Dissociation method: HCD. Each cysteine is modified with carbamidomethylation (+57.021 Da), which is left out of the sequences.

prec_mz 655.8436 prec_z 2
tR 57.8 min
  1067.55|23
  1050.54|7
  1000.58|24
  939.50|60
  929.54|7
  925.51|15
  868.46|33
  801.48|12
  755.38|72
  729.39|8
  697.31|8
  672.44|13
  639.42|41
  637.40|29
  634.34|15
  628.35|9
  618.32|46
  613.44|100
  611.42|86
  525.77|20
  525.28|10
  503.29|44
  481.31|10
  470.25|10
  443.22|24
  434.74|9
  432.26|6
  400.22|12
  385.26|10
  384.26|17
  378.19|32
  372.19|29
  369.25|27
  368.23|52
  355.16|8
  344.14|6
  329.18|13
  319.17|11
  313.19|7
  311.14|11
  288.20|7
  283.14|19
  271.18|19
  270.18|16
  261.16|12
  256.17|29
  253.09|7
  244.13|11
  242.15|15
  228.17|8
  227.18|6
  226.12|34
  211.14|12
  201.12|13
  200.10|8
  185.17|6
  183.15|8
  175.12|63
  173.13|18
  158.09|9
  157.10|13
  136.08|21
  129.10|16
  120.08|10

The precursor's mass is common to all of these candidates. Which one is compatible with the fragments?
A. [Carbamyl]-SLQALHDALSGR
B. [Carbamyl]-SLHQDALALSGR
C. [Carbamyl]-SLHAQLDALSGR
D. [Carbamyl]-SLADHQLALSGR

Option A.

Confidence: 99%
Peaks accounted for: 158.09 [y1-NH3]; 173.13 [internal-LS-CO]; 175.12 [y1]; 200.10 [internal-QA]; 201.12 [internal-LS]; 226.12 [b2-H2O]; 242.15 [internal-LQ]; 244.13 [b2]; 253.09 [internal-HD]; 313.19 [internal-LQA]; 319.17 [y3]; 329.18 [internal-ALSG]; 355.16 [b3-NH3]; 372.19 [b3]; 378.19 [y7^2]; 432.26 [y4]; 434.74 [y8^2]; 443.22 [b4]; 470.25 [y9^2]; 503.29 [y5]; 525.28 [y10-H2O^2]; 525.77 [y10-NH3^2]; 618.32 [y6]; 755.38 [y7]; 868.46 [y8]; 939.50 [y9]; 1050.54 [y10-NH3]; 1067.55 [y10]